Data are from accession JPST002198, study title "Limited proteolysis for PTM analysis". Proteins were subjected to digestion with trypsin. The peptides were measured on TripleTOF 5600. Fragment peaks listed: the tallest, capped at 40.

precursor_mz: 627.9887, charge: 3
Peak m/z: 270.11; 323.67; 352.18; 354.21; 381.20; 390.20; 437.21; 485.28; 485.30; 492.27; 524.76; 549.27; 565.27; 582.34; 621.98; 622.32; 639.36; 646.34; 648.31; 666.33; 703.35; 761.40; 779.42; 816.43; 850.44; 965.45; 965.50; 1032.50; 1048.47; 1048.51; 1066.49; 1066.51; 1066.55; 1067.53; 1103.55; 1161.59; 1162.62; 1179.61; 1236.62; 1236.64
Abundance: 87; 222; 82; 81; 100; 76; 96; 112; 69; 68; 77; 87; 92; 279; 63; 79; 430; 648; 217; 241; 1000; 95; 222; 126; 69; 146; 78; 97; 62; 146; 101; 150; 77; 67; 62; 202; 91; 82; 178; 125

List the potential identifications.
HGLEQTIADTLGPGGIM[Oxidation]R
How sure: 98%
Competing matches: -

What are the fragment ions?
y6²⁺ at 323.67, y7²⁺ at 352.18, b7-H2O²⁺ at 381.20, b7²⁺ at 390.20, b4 at 437.21, y5-CH4SO at 485.28, b10-H2O²⁺ at 524.76, y5 at 549.27, b5 at 565.27, prec-H2O³⁺ at 621.98, prec-NH3³⁺ at 622.32, y7-CH4SO at 639.36, y6 at 646.34, b6-H2O at 648.31, b6 at 666.33, y7 at 703.35, b7-H2O at 761.40, b7 at 779.42, y8 at 816.43, b8 at 850.44, b9 at 965.45, y10 at 1032.50, b10-H2O at 1048.51, b10 at 1066.51, y11 at 1103.55, b11-H2O at 1161.59, b11 at 1179.61, b12 at 1236.62

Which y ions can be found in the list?
y5, y6, y7, y8, y10 and y11.

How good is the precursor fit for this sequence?
That is an error of +1.5 ppm, since the calculated m/z is 627.9878.

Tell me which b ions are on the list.
b4, b5, b6, b7, b8, b9, b10, b11 and b12.